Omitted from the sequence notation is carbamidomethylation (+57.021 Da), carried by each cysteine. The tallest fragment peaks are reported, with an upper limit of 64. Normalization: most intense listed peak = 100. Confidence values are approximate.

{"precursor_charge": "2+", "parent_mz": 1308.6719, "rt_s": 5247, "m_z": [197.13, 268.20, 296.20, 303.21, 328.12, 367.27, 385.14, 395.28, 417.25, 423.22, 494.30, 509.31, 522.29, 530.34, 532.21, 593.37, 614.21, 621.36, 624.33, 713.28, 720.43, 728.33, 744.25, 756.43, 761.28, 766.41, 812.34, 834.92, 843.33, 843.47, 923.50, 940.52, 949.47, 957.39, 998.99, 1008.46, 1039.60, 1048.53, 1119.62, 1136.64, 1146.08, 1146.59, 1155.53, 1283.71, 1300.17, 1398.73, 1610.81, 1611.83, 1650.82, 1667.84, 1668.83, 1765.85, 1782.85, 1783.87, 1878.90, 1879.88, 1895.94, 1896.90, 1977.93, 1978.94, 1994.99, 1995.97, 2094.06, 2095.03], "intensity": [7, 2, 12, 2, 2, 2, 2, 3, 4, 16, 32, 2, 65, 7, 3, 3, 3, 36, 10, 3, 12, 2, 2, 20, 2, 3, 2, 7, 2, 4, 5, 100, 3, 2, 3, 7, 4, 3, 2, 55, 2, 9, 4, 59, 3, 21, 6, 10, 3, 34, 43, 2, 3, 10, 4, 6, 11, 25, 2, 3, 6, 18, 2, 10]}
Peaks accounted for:
mz,ion
303.21,y2 +KR
417.25,y3 +N
530.34,y4 +L
756.43,y6 +PE
843.47,y7 +S
940.52,y8 +P
1136.64,y10 +PV
1283.71,y11 +F
1398.73,y12 +D
1610.81,y14 +PD
1667.84,y15 +G
1782.85,y16 +D
1896.90,y17 +N
1995.97,y18 +V
2095.03,y19 +V
1146.08,y21++ +PV
423.22,b4
522.29,b5 +V
621.36,b6 +V
720.43,b7 +V
923.50,y8-NH3
1119.62,y10-NH3
1650.82,y15-NH3
1765.85,y16-NH3
1878.90,y17-H2O
1879.88,y17-NH3
1978.94,y18-NH3
494.30,a5
593.37,a6
1300.17,precursor-NH3++
197.13,internal-PV
296.20,internal-PVV
328.12,internal-PDD
385.14,internal-DGPD
509.31,internal-PVVVN
624.33,internal-PVVVND
1611.83,y14 iso1
1668.83,y15 iso1
Best hit: [Gln->pyro-Glu]-QTLPVVVNDGPDDFPVPSPELNKR
Confidence in the match: very high
Modifications: cyclisation to pyroglutamate on the N-terminus
Molecular formula: C117H182N30O38
Theoretical neutral mass: 2615.3231 Da
Error: +2.3 ppm
Bond coverage: 17 of 23
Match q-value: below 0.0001
Protein match: Macro domain-containing protein (SMACR_03037, A0A8S8ZV40)
Position in protein: 70-93

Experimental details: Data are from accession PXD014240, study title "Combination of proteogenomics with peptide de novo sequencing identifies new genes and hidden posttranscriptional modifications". Material from Sordaria macrospora was analysed. Recorded for this sample: strain: R19027 (wild type); genotype: wild type; genome: PRJNA391581; material: mycelium; time: 7 days; medium: BMM liquid medium; method: trypsin digestion, pH 8. Digested with trypsin.